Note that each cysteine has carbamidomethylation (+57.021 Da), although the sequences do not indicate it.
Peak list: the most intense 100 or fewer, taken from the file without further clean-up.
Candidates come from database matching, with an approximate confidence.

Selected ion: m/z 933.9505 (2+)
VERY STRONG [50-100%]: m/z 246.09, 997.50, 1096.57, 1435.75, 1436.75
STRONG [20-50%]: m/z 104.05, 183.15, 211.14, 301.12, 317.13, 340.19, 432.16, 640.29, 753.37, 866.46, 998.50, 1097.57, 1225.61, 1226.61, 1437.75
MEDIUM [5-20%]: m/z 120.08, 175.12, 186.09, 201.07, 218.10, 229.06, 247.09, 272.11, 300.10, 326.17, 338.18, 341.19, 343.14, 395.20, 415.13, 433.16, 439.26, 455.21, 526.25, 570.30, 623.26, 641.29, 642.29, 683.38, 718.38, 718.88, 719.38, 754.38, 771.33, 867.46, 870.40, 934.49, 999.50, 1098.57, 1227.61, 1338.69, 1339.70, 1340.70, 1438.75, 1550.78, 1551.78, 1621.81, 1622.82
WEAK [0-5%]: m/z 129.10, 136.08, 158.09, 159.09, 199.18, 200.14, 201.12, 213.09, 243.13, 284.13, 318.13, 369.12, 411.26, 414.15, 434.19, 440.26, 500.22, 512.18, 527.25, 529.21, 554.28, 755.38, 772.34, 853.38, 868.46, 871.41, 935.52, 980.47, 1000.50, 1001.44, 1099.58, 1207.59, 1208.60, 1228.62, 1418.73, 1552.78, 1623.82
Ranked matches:
* MNADPLEVMLLNMGYR - 98%
Molecular formula: C80H131N21O24S3; Precursor error: +1.4 ppm; Matched intensity: 94%; Cleavages seen: 14 of 15; Protein: WD and tetratricopeptide repeats protein 1 (WDTC1, Q8N5D0); Protein positions: 635-650; Taxon: Homo sapiens; Precursor neutral mass: 1865.886 Da; Residues whose order the peaks leave open: M1-N2
What each peak is:
1435.75  y12
1436.75  y12 iso1
997.50  y8
246.09  b2
1096.57  y9
1225.61  y10
432.16  b4
866.46  y7
998.50  y8 iso1
340.19  int PLE
640.29  y5
753.37  y6
1097.57  y9 iso1
1437.75  y12 iso2
104.05  Imm-M
1226.61  y10 iso1
317.13  b3
183.15  int PL-CO
211.14  int PL
301.12  int NAD
186.09  int NA
439.26  int PLEV
867.46  y7 iso1
1098.57  y9 iso2
1338.69  y11
754.38  y6 iso1
415.13  b4-NH3
641.29  y5 iso1
526.25  y4
395.20  y3
999.50  y8 iso2
1227.61  y10 iso2
1550.78  y13
175.12  y1
229.06  b2-NH3
771.33  b7
642.29  y5 iso2
1551.78  y13 iso1
1339.70  y11 iso1
718.38  y12^2+
870.40  b8
1438.75  y12 iso3
718.88  y12^2+ iso1
455.21  int DPLE
570.30  int PLEVM
1622.82  y14 iso1
1621.81  y14
300.10  b3-NH3
433.16  b4 iso1
247.09  b2 iso1
683.38  int PLEVML
341.19  int PLE iso1
326.17  int DPL
218.10  a2
338.18  y2
719.38  y12^2+ iso2
1340.70  y11 iso2
623.26  y5-NH3
529.21  b5
1552.78  y13 iso2
414.15  b4-H2O
868.46  y7 iso2
755.38  y6 iso2
136.08  Imm-Y
772.34  b7 iso1
1418.73  y12-NH3
1099.58  y9 iso3
1228.62  y10 iso3
440.26  int PLEV iso1
318.13  b3 iso1
871.41  b8 iso1
1001.44  b9
213.09  int DP
1207.59  y10-H2O
158.09  y1-NH3
1208.60  y10-H2O iso1
527.25  y4 iso1
1623.82  y14 iso2
243.13  int LE
980.47  y8-NH3
284.13  int ADP
512.18  b5-NH3
1000.50  y8 iso3
853.38  b8-NH3

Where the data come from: organism=Homo sapiens. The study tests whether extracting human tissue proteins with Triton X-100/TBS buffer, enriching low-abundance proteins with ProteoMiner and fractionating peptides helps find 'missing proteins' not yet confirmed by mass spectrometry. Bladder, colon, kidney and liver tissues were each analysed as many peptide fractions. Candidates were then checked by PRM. Experimental condition: material: bladder tissue; method: LC-MS/MS, Q Exactive HF. The enzyme used for digestion was trypsin. Fragmentation technique: HCD.